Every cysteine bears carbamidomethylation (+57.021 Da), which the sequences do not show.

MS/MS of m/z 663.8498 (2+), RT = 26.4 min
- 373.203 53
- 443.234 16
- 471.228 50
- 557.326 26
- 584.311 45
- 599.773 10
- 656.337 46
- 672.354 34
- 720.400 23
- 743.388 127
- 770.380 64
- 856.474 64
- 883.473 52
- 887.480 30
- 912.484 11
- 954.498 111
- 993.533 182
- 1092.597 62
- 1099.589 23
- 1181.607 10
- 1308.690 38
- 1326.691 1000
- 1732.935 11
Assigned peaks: 373.20 (y3) | 557.33 (y5) | 672.35 (y6) | 743.39 (y7) | 856.47 (y8) | 993.53 (y9) | 1092.60 (y10) | 471.23 (b4) | 584.31 (b5) | 770.38 (b7) | 883.47 (b8) | 954.50 (b9) | 443.23 (a4) | 1326.69 (prec)
Proposed sequence: SFVHIADLAPEK [almost certain, 99%]
Mods: none; Chemical formula: C61H95N15O18; Precursor mass error: -9.7 ppm; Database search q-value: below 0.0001; Protein: Importin N-terminal domain-containing protein (PDIGIT_LOCUS9445, A0A9W4XLG8); Species: Periconia digitata; Observed mass: 1325.685 Da; Residues whose order the peaks leave open: S1-F2, P10-K12

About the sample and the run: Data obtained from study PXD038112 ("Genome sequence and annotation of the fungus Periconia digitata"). This one is from Periconia digitata. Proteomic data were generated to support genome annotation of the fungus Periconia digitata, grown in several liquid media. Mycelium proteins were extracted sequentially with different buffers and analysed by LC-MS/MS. Sample conditions: strain: Y3 (CNCM I-4278); material: mycelium. Protease used: trypsin. Instrument: timsTOF Pro.